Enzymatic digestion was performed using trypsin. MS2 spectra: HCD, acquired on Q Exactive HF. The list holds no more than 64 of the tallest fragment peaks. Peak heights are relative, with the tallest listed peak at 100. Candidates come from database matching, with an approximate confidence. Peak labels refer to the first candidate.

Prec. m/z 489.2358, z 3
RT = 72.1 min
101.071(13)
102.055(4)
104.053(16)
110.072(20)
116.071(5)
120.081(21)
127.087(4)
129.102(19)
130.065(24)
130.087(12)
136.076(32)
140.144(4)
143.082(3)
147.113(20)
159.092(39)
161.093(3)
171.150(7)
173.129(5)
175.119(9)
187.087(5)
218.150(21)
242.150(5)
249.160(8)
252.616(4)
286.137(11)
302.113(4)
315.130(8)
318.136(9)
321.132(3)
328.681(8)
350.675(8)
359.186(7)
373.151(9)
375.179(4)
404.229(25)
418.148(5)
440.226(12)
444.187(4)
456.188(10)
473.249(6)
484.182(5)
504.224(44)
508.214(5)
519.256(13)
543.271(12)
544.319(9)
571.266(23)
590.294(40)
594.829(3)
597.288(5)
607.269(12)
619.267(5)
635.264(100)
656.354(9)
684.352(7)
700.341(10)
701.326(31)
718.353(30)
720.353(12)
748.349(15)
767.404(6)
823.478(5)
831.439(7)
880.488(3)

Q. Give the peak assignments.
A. 101.071 Imm-Q, 102.055 Imm-E, 104.053 Imm-M, 129.102 y(1)-H2O, 130.087 y(1)-NH3, 147.113 y(1), 159.092 Imm-W, 218.150 y(2), 242.150 IQ internal, 252.616 b(4)²⁺, 286.137 b(2)-H2O, 302.113 DW internal, 315.130 QAD internal, 318.136 b(5)²⁺, 350.675 y(6)-H2O²⁺, 373.151 ADW internal, 375.179 b(3), 404.229 y(3), 440.226 b(4)-CH4SO, 444.187 ADWA internal, 504.224 b(4), 519.256 y(4), 571.266 b(5)-CH4SO, 590.294 y(5), 607.269 a(5), 635.264 b(5), 684.352 b(6)-CH4SO, 700.341 y(6)-H2O, 701.326 y(6)-NH3, 718.353 y(6), 720.353 a(6), 748.349 b(6), 831.439 y(7)

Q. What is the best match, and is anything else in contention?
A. RM[+15.9949]AEMIQADWAK
Certainty: 0.99

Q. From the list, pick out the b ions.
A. b3, b4, b5 and b6.

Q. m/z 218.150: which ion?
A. m/z 218.150 is assigned as y(2), that is, the last 2 residues (AK), charge 1+.